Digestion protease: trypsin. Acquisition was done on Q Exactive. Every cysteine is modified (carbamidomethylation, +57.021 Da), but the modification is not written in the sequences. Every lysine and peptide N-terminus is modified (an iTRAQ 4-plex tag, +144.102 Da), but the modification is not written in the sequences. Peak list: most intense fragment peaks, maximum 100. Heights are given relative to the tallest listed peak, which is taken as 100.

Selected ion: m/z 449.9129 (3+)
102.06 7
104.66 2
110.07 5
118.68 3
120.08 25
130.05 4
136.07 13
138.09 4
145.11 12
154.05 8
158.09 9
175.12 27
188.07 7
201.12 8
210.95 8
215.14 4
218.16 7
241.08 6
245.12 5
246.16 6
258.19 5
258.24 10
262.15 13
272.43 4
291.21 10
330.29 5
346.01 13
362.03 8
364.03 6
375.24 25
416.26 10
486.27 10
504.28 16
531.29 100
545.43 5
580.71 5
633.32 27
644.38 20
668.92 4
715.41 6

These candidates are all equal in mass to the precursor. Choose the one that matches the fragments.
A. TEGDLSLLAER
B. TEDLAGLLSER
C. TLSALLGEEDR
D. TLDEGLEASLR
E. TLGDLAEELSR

Result: E, TLGDLAEELSR.

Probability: 99%
Annotation: immonium E = 102.06; tag ion = 145.11; y1-NH3+ = 158.09; y1+ = 175.12; LS internal = 201.12; a1+ = 218.16; y2-NH3+ = 245.12; b1+ = 246.16; y2+ = 262.15; y3+ = 375.24; b3+ = 416.26; y4-H2O+ = 486.27; y4+ = 504.28; b4+ = 531.29; y5+ = 633.32; b5+ = 644.38; b6+ = 715.41